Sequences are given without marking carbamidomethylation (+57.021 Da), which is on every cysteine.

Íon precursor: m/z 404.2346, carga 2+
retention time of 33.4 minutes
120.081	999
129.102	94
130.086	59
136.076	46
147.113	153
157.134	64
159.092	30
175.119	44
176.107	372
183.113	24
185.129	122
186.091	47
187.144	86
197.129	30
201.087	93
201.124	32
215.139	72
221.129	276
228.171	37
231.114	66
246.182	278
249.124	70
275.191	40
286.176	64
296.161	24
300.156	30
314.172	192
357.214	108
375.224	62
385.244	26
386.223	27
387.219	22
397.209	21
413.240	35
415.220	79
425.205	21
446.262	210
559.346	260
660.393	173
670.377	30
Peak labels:
* 147.113 = y1
* 185.129 = b2
* 314.172 = b3
* 129.102 = y1-H2O
* 130.086 = y1-NH3
* 296.161 = b3-H2O
* 157.134 = a2
* 286.176 = a3
* 120.081 = imm F
ID: ALESFIK
Assignment confidence: 25%
Competing matches: ALLSFEK, probability 5%; something else, probability 70%
Observed mass: 806.455 Da

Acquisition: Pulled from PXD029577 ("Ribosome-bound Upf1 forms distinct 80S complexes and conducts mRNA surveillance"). Taxonomy: Saccharomyces cerevisiae. Recorded for this sample: method: Orbitrap Fusion Lumos, C-terminal FLAG tag dataset. Enzyme: trypsin.